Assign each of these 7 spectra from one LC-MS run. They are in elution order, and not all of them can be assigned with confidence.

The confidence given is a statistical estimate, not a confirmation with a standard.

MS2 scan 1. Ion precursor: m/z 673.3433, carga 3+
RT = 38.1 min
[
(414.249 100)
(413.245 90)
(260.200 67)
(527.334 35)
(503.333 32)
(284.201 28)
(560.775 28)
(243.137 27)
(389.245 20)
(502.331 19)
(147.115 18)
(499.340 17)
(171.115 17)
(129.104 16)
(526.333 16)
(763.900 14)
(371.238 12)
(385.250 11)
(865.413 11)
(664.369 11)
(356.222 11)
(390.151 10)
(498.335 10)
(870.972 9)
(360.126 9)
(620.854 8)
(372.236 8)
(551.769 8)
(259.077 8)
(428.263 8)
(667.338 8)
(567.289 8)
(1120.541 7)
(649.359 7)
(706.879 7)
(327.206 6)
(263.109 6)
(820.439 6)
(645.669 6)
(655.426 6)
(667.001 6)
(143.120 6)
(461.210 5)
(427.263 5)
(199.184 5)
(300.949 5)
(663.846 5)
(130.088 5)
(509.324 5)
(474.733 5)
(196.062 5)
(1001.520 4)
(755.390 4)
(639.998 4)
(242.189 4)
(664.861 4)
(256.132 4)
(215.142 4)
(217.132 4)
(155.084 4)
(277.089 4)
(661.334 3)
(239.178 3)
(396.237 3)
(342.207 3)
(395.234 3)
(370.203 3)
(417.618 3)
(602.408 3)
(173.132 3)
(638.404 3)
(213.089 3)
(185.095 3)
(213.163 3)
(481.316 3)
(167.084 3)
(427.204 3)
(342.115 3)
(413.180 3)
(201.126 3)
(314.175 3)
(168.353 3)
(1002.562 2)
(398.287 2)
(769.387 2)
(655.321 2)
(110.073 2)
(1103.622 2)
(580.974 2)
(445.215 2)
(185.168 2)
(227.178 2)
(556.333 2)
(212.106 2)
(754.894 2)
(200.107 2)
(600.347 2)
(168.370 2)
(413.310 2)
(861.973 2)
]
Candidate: EM[+15.9949]TLNDGHTFVRPDQIK with an M+1 precursor 99%
Assigned peaks: {"y1": 147.115, "y2": 260.200, "y5": 600.347, "y7++": 428.263, "y9": 1103.622, "y10++": 620.854, "y11++": 649.359, "y12++": 706.879, "y13++": 763.900, "y14++": 820.439, "y15++": 870.972, "b2": 277.089, "y1-H2O": 129.104, "y1-NH3": 130.088, "y2-H2O": 242.189, "y3-NH3": 371.238, "y13-H2O++": 754.894, "y13-NH3++": 755.390, "y15-H2O++": 861.973, "b2-CH4SO": 213.089, "b2-H2O": 259.077, "b3-H2O": 360.126, "prec-H2O+++": 667.001, "prec-NH3+++": 667.338, "immonium H": 110.073}

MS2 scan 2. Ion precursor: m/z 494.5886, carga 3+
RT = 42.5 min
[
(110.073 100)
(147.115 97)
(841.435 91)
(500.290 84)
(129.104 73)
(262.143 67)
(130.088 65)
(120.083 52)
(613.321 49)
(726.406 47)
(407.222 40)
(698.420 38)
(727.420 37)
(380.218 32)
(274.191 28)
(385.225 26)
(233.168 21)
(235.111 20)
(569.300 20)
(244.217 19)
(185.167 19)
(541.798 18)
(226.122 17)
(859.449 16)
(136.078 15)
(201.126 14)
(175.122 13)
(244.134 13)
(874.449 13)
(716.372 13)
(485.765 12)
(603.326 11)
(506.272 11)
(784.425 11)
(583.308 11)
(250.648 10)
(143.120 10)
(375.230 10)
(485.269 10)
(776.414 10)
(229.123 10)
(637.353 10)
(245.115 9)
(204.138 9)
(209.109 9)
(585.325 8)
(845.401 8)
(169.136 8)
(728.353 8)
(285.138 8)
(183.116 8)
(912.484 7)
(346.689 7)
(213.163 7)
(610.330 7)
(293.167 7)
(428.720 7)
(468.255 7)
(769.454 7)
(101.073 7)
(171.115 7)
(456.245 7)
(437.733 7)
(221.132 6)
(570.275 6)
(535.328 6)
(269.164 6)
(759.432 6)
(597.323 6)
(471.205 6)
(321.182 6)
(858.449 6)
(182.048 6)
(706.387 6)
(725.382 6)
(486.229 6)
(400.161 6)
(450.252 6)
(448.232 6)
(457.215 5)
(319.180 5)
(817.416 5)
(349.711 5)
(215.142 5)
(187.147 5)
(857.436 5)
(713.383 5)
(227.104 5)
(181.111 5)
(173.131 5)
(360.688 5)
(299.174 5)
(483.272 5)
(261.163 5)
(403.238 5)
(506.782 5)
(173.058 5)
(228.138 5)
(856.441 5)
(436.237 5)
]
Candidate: N[+0.9840]FHAVQFHPEVR 98%
Assigned peaks: {"y1": 175.122, "y2": 274.191, "y3": 403.238, "y4": 500.290, "y4++": 250.648, "y5": 637.353, "y5++": 319.180, "y6": 784.425, "y7": 912.484, "y8++": 506.272, "y9++": 541.798, "y10++": 610.330, "y10+++": 407.222, "y11+++": 456.245, "b3": 400.161, "b4": 471.205, "b5": 570.275, "b7": 845.401, "y3-H2O": 385.225, "y7-NH3++": 448.232, "b4-H2O++": 227.104, "a2": 235.111, "a7": 817.416, "int. AVQ": 299.174, "int. HAVQ": 436.237, "immonium Q": 101.073, "immonium H": 110.073, "immonium F": 120.083}

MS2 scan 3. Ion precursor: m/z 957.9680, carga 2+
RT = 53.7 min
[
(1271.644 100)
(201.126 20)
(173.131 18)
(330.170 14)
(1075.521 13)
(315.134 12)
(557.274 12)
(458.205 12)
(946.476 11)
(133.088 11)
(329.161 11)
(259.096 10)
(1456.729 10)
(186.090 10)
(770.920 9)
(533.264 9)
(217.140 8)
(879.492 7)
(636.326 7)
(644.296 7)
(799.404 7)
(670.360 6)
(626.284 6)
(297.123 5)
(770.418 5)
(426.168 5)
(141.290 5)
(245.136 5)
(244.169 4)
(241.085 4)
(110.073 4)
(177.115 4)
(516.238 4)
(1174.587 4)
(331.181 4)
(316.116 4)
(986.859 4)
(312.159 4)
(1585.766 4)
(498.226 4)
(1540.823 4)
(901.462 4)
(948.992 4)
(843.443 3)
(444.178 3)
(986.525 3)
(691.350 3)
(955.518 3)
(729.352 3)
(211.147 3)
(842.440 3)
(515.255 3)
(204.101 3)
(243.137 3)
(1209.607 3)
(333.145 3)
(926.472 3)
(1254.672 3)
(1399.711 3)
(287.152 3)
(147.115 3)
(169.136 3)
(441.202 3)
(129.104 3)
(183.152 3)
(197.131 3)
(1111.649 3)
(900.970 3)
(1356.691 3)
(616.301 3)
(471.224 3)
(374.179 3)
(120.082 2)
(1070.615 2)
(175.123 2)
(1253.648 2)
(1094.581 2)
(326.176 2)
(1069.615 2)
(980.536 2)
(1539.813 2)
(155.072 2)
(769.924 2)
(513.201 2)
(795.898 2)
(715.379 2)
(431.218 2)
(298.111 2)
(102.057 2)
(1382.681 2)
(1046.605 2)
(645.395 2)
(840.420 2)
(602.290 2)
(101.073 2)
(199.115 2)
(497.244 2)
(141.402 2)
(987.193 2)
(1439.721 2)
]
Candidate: TLDEGQPVEFEIVEGN[-17.0265]R 75%
Assigned peaks: {"y1": 175.123, "y3": 329.161, "y4": 458.205, "y5": 557.274, "y6": 670.360, "y7": 799.404, "y8": 946.476, "y9": 1075.521, "y10": 1174.587, "y11": 1271.644, "y11++": 636.326, "y12": 1399.711, "y13": 1456.729, "y14": 1585.766, "b3": 330.170, "b5": 516.238, "b6": 644.296, "b8": 840.420, "y12-NH3": 1382.681, "y12-H2O++": 691.350, "b2-H2O": 197.131, "b3-H2O": 312.159, "b4-H2O": 441.202, "b5-H2O": 498.226, "b6-H2O": 626.284, "b13-H2O": 1439.721, "a6": 616.301, "int. GQ": 186.090, "int. EI": 243.137, "int. EGQ-H2O": 297.123, "int. EGQ": 315.134, "int. PVE": 326.176, "int. PVEFE": 602.290, "int. PVEFEI": 715.379, "immonium Q": 101.073, "immonium E": 102.057, "immonium F": 120.082}

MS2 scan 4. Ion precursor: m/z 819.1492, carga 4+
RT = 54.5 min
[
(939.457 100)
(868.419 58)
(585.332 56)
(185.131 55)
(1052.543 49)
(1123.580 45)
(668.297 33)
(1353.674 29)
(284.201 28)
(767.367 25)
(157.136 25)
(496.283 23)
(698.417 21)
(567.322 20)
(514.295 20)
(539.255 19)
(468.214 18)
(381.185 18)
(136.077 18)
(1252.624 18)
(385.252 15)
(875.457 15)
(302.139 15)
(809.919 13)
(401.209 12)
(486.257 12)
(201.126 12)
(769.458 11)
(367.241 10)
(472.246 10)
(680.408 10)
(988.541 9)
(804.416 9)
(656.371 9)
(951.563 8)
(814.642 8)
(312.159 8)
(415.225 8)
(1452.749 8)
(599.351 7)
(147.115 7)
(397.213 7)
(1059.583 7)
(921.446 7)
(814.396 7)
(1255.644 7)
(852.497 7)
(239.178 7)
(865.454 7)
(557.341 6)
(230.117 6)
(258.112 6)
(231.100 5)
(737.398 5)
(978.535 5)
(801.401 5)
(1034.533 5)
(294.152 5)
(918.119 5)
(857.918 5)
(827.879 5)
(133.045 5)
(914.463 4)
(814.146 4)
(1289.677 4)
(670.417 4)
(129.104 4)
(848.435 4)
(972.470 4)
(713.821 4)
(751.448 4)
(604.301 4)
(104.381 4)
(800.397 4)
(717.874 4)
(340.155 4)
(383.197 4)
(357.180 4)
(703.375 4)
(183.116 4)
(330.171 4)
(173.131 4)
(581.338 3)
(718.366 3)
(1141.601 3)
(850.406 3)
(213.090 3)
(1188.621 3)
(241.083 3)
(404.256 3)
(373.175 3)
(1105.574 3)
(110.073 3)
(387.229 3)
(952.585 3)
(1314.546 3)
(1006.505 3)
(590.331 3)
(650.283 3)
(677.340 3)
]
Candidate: QEVYSNEHTGDALLDAC[+57.0215]INYIQFADKEK with an M+2 precursor 85%
Assigned peaks: {"y1": 147.115, "y3": 404.256, "y5": 590.331, "y6": 737.398, "y7": 865.454, "y8": 978.535, "y9": 1141.601, "y10": 1255.644, "y13++": 800.397, "y14++": 857.918, "y15++": 914.463, "y24+++": 918.119, "y25+++": 972.470, "b2": 258.112, "b3": 357.180, "y1-H2O": 129.104, "y3-NH3": 387.229, "y7-NH3": 848.435, "y9-H2O": 1123.580, "b2-NH3": 241.083, "b3-NH3": 340.155, "b12-NH3": 1314.546, "b13-H2O++": 713.821, "b15-H2O++": 827.879, "a2": 230.117, "prec-H2O++++": 814.146, "prec-NH3++++": 814.396, "immonium H": 110.073, "immonium C(cam)": 133.045, "immonium Y": 136.077, "prec-NH3++++ M+1": 814.642}

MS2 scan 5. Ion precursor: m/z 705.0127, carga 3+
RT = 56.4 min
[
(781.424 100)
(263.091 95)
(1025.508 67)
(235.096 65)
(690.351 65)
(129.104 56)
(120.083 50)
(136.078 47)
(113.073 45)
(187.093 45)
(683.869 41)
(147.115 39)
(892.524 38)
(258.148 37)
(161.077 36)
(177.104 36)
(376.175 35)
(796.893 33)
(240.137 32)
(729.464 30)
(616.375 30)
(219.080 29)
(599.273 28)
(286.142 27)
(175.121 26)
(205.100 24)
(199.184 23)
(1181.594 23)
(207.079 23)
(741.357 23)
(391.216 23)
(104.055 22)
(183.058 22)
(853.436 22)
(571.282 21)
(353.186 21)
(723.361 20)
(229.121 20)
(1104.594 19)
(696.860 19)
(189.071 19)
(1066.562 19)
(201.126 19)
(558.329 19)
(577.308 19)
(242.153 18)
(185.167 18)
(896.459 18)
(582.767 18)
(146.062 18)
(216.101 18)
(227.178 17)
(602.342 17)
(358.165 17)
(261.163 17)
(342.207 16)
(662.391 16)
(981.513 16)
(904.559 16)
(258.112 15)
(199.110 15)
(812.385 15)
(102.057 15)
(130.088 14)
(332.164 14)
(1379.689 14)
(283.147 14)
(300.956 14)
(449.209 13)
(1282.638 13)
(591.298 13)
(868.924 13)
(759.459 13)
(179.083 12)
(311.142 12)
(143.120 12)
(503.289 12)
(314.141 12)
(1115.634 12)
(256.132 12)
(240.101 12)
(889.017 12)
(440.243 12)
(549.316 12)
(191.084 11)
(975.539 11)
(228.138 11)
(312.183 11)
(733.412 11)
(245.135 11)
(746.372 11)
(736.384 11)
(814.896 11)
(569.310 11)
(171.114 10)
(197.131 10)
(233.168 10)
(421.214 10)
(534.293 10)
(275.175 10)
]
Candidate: MMILDEPTN[+0.9840]GLDPLMQHR with an M+1 precursor 90%
Assigned peaks: {"y1": 175.121, "y2": 312.183, "y3": 440.243, "y4": 571.282, "y4++": 286.142, "y6": 781.424, "y6++": 391.216, "y7": 896.459, "y9": 1066.562, "y10": 1181.594, "y10++": 591.298, "y11": 1282.638, "y12": 1379.689, "y12++": 690.351, "y14++": 812.385, "y15++": 868.924, "b2": 263.091, "b3": 376.175, "b3-H2O": 358.165, "a2": 235.096, "int. PTN[+0.9840]": 314.141, "int. ILD": 342.207, "int. PTN[+0.9840]GLD": 599.273, "immonium E": 102.057, "immonium M": 104.055}

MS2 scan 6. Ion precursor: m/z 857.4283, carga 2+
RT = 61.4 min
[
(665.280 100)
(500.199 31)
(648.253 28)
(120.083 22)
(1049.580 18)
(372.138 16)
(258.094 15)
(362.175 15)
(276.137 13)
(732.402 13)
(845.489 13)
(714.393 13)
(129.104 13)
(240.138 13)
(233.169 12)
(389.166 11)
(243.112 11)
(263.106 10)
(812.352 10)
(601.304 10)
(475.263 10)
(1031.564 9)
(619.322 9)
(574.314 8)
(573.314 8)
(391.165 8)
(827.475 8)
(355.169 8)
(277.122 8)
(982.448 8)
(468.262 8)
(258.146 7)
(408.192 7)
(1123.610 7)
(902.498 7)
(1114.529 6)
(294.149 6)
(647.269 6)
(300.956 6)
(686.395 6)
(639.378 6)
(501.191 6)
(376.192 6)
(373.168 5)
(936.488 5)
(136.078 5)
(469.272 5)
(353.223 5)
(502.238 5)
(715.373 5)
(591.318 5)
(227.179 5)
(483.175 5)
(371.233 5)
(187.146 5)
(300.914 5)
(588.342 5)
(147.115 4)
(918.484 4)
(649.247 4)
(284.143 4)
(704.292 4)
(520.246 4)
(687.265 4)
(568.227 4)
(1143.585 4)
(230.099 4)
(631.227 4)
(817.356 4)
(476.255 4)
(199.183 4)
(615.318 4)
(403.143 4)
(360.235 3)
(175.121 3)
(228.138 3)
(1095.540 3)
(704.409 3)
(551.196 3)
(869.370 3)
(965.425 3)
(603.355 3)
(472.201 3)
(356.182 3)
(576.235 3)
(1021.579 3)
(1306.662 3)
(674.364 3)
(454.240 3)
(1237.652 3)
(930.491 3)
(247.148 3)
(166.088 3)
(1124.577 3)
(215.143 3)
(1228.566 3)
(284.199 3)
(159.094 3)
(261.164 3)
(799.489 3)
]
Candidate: EKDFVILGFPC[+57.0215]NQF 99%
Assigned peaks: {"y1": 166.088, "y2": 294.149, "y3": 408.192, "y4": 568.227, "y5": 665.280, "y6": 812.352, "y7": 869.370, "y8": 982.448, "y9": 1095.540, "b2": 258.146, "b4": 520.246, "b5": 619.322, "b6": 732.402, "b7": 845.489, "b8": 902.498, "b9": 1049.580, "b11": 1306.662, "y2-H2O": 276.137, "y2-NH3": 277.122, "y3-NH3": 391.165, "y4-NH3": 551.196, "y5-NH3": 648.253, "y8-NH3": 965.425, "b2-H2O": 240.138, "b3-H2O": 355.169, "b4-H2O": 502.238, "b5-H2O": 601.304, "b6-H2O": 714.393, "b6-NH3": 715.373, "b7-H2O": 827.475, "b9-H2O": 1031.564, "a5": 591.318, "a6": 704.409, "a9": 1021.579, "int. IL-CO": 199.183, "int. IL": 227.179, "int. PC[+57.0215]-CO": 230.099, "int. NQ": 243.112, "int. FV": 247.148, "int. PC[+57.0215]": 258.094, "int. DF": 263.106, "int. ILG": 284.199, "int. FVI": 360.235, "int. DFV": 362.175, "int. PC[+57.0215]N": 372.138, "int. C[+57.0215]NQ": 403.143, "int. DFVI": 475.263, "int. PC[+57.0215]NQ": 500.199, "immonium F": 120.083}

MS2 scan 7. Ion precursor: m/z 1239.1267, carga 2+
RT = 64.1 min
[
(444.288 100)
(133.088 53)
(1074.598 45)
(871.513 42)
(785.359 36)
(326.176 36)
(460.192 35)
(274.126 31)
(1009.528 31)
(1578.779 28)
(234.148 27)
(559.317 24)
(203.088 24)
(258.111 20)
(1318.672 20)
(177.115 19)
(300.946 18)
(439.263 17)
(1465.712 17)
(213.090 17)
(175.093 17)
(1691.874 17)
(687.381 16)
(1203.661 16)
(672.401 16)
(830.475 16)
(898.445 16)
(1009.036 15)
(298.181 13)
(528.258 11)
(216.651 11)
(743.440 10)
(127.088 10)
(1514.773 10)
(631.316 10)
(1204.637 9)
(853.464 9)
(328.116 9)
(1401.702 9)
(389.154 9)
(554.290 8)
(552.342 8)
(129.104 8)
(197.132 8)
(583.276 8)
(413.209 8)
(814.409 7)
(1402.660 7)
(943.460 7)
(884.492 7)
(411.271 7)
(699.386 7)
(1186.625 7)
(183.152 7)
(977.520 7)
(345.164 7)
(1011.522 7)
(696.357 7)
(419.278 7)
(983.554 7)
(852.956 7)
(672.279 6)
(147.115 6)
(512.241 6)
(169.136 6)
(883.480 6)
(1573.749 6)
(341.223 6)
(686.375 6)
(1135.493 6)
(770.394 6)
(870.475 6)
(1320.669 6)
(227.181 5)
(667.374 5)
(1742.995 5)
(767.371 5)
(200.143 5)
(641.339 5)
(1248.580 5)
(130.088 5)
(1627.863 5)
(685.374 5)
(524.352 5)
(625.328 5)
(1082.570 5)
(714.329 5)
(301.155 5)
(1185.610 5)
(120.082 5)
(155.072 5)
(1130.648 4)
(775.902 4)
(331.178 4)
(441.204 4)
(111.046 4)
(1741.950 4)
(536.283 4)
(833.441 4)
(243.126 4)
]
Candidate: AMAADPDIILM[+15.9949]DEPFSALDPISK with an M+1 precursor 99%
Assigned peaks: {"y1": 147.115, "y2": 234.148, "y4": 444.288, "y5": 559.317, "y6": 672.401, "y7": 743.440, "y8": 830.475, "y10": 1074.598, "y12": 1318.672, "y13": 1465.712, "y14": 1578.779, "y15": 1691.874, "y18++": 1009.036, "b2": 203.088, "b3": 274.126, "b4": 345.164, "b5": 460.192, "b7": 672.279, "b8": 785.359, "b9": 898.445, "b10": 1011.522, "y1-H2O": 129.104, "y1-NH3": 130.088, "y11-NH3": 1186.625, "y13-CH4SO": 1401.702, "a2": 175.093, "int. DP": 213.090, "int. AAD": 258.111, "int. PIS": 298.181, "int. PDI": 326.176, "int. DPD": 328.116, "int. MAAD": 389.154, "int. DPIS": 413.209, "int. PDII": 439.263, "int. DPDI": 441.204, "int. PDIIL": 552.342, "int. PFSALD": 631.316, "int. PDIILM[+15.9949]": 699.386, "immonium F": 120.082}

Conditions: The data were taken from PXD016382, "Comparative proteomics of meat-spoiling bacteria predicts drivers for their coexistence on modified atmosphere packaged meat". Experimental condition: material: bacterial cells; medium: meat simulation medium; time: exponential growth phase. Proteins were subjected to digestion with trypsin. The instrument in this experiment was Q Exactive HF-X; ions were fragmented by HCD.